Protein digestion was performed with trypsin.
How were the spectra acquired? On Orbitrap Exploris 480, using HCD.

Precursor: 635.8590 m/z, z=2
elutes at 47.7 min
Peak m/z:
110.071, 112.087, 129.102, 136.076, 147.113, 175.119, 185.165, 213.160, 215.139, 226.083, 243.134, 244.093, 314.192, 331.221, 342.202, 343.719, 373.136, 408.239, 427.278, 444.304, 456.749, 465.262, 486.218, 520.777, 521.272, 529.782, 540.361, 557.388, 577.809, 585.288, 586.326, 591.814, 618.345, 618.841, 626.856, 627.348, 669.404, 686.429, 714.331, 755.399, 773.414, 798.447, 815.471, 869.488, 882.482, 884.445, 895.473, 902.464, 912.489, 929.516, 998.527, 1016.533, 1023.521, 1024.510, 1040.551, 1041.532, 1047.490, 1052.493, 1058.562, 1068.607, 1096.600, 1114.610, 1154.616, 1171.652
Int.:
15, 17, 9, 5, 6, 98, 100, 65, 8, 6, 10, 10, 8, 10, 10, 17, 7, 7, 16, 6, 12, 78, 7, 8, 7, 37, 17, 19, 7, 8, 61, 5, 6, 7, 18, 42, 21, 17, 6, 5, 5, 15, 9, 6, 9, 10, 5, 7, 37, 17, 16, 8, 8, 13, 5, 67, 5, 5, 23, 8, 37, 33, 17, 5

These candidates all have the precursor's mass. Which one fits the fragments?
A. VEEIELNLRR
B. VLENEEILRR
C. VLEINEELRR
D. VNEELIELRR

Answer: B, VLENEEILRR.

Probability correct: 99%
Ions assigned:
112.087,imm. R-NH3
175.119,y1
185.165,a2
213.160,b2
215.139,int LE-CO
226.083,int EN-H2O
243.134,int LE
244.093,int EN
314.192,y2-NH3
331.221,y2
342.202,b3
343.719,y5^2+
373.136,int ENE
408.239,y6^2+
427.278,y3-NH3
444.304,y3
456.749,y7-NH3^2+
465.262,y7^2+
486.218,int LENE
520.777,y8-H2O^2+
521.272,y8-NH3^2+
529.782,y8^2+
540.361,y4-NH3
557.388,y4
577.809,y9-NH3^2+
585.288,b5
586.326,y9^2+
626.856,prec-H2O^2+
627.348,prec-NH3^2+
669.404,y5-NH3
686.429,y5
714.331,b6
798.447,y6-NH3
815.471,y6
912.489,y7-NH3
929.516,y7
1040.551,y8-H2O
1041.532,y8-NH3
1058.562,y8
1068.607,a9
1096.600,b9
1154.616,y9-NH3
1171.652,y9